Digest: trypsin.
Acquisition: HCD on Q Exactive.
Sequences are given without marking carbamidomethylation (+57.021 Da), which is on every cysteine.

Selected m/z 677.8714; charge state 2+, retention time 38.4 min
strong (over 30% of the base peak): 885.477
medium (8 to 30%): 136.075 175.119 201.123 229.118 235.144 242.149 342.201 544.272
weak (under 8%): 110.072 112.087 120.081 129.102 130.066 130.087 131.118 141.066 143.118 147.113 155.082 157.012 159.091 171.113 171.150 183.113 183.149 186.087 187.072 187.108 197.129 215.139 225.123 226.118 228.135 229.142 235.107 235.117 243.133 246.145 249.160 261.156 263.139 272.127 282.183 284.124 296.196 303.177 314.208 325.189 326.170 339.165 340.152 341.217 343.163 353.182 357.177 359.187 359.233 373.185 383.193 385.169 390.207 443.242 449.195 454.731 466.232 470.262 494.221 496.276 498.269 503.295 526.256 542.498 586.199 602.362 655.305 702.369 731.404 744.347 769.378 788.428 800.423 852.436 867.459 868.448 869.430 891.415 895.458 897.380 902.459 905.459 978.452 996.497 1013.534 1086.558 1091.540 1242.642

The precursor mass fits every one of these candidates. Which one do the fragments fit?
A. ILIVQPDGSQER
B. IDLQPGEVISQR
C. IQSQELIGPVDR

B
Matched fragment ions of the b and y series: 1 for A, 14 for B and 2 for C.

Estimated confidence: very high
Peak identities:
ion	m/z
imm. R-NH3	112.087
internal PG	155.082
y1	175.119
internal GE	187.072
a2	201.123
internal QP	226.118
b2	229.118
internal LQ	242.149
internal PGE	284.124
y2	303.177
a3	314.208
b3	342.201
internal DLQ	357.177
y3-NH3	373.185
internal PGEV	383.193
y3	390.207
y8^2	443.242
b4	470.262
internal PGEVI	496.276
y9-H2O^2	498.269
y4	503.295
y5	602.362
y6	731.404
y7	788.428
b8	852.436
y8-H2O	867.459
y8-NH3	868.448
y8	885.477
y9	1013.534